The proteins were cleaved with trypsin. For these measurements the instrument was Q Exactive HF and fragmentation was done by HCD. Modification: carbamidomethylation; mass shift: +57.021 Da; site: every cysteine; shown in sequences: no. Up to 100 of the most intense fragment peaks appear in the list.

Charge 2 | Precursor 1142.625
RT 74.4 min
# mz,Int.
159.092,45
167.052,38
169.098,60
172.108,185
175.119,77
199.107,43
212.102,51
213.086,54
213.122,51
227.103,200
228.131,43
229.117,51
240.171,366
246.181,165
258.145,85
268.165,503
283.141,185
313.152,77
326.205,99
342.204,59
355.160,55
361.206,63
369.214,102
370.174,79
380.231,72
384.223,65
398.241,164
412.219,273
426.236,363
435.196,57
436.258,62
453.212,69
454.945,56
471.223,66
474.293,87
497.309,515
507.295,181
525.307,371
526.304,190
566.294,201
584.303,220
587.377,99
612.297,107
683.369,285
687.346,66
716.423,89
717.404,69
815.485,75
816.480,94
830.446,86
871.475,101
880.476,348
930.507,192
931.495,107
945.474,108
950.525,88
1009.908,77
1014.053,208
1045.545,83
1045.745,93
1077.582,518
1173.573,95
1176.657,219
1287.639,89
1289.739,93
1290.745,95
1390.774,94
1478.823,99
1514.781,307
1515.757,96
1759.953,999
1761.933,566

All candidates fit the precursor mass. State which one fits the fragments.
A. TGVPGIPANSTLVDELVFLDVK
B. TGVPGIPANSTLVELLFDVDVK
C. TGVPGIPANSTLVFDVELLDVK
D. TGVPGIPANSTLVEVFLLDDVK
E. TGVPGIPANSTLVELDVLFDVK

Pick C, TGVPGIPANSTLVFDVELLDVK. Matched b and y ions: 13 for A, 12 for B, 17 for C, 12 for D and 12 for E.

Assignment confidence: confident, 99%
Fragment annotation: 246.18 = y_2 +VK, 361.21 = y_3 +D, 474.29 = y_4 +L, 587.38 = y_5 +L, 716.42 = y_6 +E, 815.49 = y_7 +V, 930.51 = y_8 +D, 1077.58 = y_9 +F, 1176.66 = y_10 +V, 1289.74 = y_11 +L, 1390.77 = y_12 +T, 1759.95 = y_16, 880.48 = y_16 2+, 1014.05 = y_19 2+ +PGI, 258.15 = b_3 +TGV, 412.22 = b_5 +PG, 525.31 = b_6 +I, 871.48 = y_16-H2O 2+, 507.30 = b_6-H2O, 384.22 = a_5, 497.31 = a_6, 268.17 = int(PGI), 283.14 = int(PAN), 342.20 = int(VEL), 370.17 = int(PANS), 436.26 = int(PGIPA), 471.22 = int(PANST), 584.30 = int(PANSTL), 1290.75 = y_11 iso1